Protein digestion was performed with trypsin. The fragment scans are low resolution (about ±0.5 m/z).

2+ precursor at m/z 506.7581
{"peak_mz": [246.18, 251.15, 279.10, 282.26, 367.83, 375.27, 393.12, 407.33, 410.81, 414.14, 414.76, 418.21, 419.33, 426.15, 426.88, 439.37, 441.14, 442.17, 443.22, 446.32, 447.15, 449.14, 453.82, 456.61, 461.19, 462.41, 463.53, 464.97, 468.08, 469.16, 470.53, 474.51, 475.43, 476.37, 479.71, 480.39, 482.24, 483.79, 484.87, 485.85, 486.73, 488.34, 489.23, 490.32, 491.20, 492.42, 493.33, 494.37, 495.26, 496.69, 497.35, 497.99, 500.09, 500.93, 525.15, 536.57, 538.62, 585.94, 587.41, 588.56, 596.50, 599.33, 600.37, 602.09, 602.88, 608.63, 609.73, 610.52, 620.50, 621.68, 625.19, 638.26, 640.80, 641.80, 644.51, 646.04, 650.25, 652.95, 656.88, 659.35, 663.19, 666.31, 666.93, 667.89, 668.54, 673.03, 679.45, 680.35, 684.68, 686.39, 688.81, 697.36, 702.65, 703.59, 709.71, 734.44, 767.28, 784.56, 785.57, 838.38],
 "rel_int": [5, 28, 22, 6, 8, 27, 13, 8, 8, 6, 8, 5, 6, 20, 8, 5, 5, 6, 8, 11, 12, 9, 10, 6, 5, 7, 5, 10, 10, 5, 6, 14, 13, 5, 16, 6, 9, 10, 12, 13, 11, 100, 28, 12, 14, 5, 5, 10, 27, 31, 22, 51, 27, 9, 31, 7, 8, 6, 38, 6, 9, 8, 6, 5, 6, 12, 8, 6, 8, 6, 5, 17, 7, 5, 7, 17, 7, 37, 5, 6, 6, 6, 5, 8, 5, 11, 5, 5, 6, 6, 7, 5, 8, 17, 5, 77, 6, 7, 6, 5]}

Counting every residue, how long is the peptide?
Peptide length = 8 residues.

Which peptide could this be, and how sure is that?
DYFVLEAR
Estimated confidence: almost certain
Runners-up: none found

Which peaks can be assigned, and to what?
{"y2": 246.18, "a2": 251.15, "b2": 279.10, "y6 2+": 367.83, "y3": 375.27, "b3": 426.15, "y4": 488.34, "y4 13C": 489.23, "parent-H2O 2+": 497.99, "b4": 525.15, "y5": 587.41, "y5 13C": 588.56, "b5": 638.26, "y6": 734.44, "b6": 767.28, "b7": 838.38}

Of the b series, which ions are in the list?
b2, b3, b4, b5, b6 and b7.

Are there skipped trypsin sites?
No.